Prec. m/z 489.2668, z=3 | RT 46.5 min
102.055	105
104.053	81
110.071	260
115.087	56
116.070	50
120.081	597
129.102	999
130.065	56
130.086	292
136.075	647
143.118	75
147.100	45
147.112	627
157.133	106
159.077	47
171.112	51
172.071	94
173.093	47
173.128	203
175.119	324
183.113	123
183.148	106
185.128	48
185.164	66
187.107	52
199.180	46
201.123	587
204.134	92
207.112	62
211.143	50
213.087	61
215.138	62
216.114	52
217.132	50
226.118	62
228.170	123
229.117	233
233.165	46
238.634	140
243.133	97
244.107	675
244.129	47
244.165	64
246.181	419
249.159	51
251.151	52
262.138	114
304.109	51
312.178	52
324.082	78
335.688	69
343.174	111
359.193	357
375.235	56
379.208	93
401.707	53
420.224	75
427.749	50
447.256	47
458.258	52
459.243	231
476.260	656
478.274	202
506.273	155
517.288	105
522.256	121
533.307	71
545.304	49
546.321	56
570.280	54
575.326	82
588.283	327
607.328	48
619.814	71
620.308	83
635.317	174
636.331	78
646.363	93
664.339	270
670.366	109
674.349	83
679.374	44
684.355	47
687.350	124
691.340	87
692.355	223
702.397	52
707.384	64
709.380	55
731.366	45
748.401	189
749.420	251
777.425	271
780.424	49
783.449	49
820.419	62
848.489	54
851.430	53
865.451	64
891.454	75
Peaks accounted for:
* 120.08 = F immonium
* 173.13 = a2
* 175.12 = y1
* 183.11 = b2-H2O
* 201.12 = b2
* 226.12 = int(TAA-H2O)
* 238.63 = y4++
* 244.13 = int(TAA)
* 379.21 = y3
* 401.71 = b8-H2O++
* 476.26 = y4
* 575.33 = y5
* 646.36 = y6
* 674.35 = y13-NH3++
* 731.37 = b7-H2O
* 820.42 = b8
* 891.45 = b9
ID: TVKDGFTAAVPFGR (0.90)
Elemental formula: C67H104N18O19
Cleavages seen: 6 of 13
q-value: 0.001
Neutral mass: 1464.779 Da
Order taken from the database: T1-V2, K3-A8, F12-G13

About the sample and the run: The sample was prepared from Maribacter sp. MAR_2009_72. Conditions of this sample: strain: MAR_2009_72 (DSM 29384); material: cells; medium: HaHa_100V with 0.3 g/L casamino acids; treatment: galactose; dose: 2 g/L; time: harvest at OD600 0.25. Proteins were digested with trypsin. Peptides were fragmented with HCD and the spectra were recorded on Q Exactive HF.